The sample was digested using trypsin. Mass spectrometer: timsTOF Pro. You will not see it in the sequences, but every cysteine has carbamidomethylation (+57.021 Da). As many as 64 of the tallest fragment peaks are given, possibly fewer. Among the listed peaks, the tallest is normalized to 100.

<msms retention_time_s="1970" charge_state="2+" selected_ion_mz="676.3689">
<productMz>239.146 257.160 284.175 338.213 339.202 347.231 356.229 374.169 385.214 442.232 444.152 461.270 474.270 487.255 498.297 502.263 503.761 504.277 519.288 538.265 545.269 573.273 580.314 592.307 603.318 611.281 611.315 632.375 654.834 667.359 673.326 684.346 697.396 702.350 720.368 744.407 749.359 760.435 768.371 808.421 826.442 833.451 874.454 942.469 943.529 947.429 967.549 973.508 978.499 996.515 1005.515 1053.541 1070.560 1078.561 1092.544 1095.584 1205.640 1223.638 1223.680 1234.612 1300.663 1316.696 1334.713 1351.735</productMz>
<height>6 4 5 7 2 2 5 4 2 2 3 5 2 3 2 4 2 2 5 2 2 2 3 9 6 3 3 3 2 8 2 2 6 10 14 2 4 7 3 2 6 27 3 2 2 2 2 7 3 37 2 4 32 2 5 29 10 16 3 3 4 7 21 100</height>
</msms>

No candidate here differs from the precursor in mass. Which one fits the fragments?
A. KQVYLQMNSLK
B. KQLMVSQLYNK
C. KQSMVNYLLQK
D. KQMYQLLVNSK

The peptide is KQVYLQMNSLK (A). Match counts for b and y ions: 17 for A, 5 for B, 5 for C and 5 for D.

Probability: 0.99
Fragment ions: 239.146 = b2-H2O, 257.160 = b2, 339.202 = b3-NH3, 347.231 = y3, 356.229 = b3, 461.270 = y4, 502.263 = b4-NH3, 504.277 = int(QVYL), 519.288 = b4, 538.265 = b9-NH3^2, 592.307 = y5, 603.318 = b10^2, 632.375 = b5, 667.359 = precursor-H2O^2, 702.350 = y6-H2O, 720.368 = y6, 760.435 = b6, 833.451 = y7, 874.454 = b7-NH3, 978.499 = y8-H2O, 996.515 = y8, 1005.515 = b8, 1078.561 = y9-NH3, 1092.544 = b9, 1095.584 = y9, 1205.640 = b10, 1223.638 = y10, 1351.735 = precursor